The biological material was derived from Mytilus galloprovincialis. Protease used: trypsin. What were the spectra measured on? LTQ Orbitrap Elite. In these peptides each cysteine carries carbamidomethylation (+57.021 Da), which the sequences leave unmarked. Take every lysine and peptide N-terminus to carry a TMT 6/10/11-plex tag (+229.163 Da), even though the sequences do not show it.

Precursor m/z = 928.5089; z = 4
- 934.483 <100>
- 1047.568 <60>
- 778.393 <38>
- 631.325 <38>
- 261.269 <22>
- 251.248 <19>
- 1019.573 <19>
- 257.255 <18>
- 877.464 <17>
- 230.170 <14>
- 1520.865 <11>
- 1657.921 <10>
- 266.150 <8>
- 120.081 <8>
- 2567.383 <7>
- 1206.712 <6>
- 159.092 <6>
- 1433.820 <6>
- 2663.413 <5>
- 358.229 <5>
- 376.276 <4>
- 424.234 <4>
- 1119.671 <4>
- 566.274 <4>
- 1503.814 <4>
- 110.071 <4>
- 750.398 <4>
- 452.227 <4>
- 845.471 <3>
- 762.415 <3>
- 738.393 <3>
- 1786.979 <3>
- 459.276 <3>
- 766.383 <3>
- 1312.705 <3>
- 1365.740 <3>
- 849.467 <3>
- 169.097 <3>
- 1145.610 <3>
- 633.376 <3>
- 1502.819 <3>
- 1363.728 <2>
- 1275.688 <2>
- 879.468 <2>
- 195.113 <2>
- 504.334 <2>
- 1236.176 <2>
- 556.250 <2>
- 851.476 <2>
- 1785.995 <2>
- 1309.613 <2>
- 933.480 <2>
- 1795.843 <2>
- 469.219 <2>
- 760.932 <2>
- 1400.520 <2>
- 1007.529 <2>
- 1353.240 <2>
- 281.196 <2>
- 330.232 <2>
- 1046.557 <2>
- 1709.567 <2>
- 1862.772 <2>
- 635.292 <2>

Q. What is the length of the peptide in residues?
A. 27 residues.

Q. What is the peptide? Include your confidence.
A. QTGDFVGLPPAWNSLLQHSNISKEEQK [0.99]

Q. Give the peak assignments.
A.
mz,ion
376.276,y1
504.334,y2
633.376,y3
762.415,y4
1119.671,y5
1206.712,y6
1433.820,y8
1520.865,y9
760.932,y9++
1657.921,y10
1785.995,y11
2567.383,y18
358.229,b1
459.276,b2
631.325,b4
778.393,b5
877.464,b6
934.483,b7
1047.568,b8
1312.705,b11
1275.688,y18-NH3++
330.232,a1
750.398,a5
849.467,a6
1019.573,a8
169.097,int. PA
195.113,int. PP
266.150,int. PPA
452.227,int. PPAW
469.219,int. PAWN
556.250,int. PAWNS
566.274,int. PPAWN
110.071,imm. H
120.081,imm. F
159.092,imm. W
230.170,intact tag

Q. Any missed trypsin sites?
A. Uncut after K23; total 1.

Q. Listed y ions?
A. y1, y2, y3, y4, y5, y6, y8, y9, y10, y11 and y18.

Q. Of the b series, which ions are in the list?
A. b1, b2, b4, b5, b6, b7, b8 and b11.

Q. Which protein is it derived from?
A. non-specific serine/threonine protein kinase (MGAL_10B094102, A0A8B6HFZ0), residues 39 to 65.